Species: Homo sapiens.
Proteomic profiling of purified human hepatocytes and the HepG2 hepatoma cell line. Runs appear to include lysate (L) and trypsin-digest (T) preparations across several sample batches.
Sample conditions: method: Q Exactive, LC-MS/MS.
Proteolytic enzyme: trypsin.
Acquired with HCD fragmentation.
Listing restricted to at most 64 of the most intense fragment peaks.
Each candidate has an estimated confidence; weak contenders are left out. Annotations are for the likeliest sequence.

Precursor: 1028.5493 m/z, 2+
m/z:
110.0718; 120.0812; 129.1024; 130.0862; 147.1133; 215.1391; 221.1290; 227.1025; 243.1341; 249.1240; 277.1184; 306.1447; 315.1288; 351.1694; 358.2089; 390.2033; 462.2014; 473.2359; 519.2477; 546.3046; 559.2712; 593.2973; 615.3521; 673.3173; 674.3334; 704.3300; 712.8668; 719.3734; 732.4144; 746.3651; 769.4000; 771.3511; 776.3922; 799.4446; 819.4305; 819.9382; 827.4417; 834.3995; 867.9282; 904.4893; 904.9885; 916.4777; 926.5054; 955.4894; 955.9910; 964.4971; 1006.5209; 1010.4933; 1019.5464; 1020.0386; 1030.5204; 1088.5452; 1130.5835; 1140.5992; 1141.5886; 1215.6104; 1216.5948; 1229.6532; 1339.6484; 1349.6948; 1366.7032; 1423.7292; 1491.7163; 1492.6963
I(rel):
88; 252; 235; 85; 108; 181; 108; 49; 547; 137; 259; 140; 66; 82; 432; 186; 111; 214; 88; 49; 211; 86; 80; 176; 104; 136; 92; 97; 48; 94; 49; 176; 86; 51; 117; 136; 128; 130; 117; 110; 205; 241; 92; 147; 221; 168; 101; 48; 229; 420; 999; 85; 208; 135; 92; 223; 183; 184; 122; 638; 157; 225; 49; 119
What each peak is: 147.1133 [y1] | 390.2033 [y3] | 546.3046 [y4] | 916.4777 [y7] | 1130.5835 [y9] | 1229.6532 [y10] | 1366.7032 [y11] | 1423.7292 [y12] | 819.4305 [y14^2+] | 904.4893 [y16^2+] | 249.1240 [b2] | 306.1447 [b3] | 827.4417 [b8] | 926.5054 [b9] | 1140.5992 [b11] | 955.4894 [b17^2+] | 129.1024 [y1-H2O] | 130.0862 [y1-NH3] | 1349.6948 [y11-NH3] | 615.3521 [b6-H2O] | 221.1290 [a2] | 799.4446 [a8] | 1019.5464 [precursor-H2O^2+] | 1020.0386 [precursor-NH3^2+] | 110.0718 [Imm-H] | 120.0812 [Imm-F] | 819.9382 [y14^2+ isotope] | 904.9885 [y16^2+ isotope] | 955.9910 [b17^2+ isotope]
Possible peptides:
* TFGLTLGHVVDEIQRNEK (confidence 99%)
Mods: none; Chemical formula: C90H146N26O29; Calculated mass: 2055.0749 Da; Bond coverage: 11 of 17; Organism: Homo sapiens; Observed mass: 2055.084 Da; Residues the ladder does not order: T1-F2, T5-L6, V10-D11, E12-Q14, N16-E17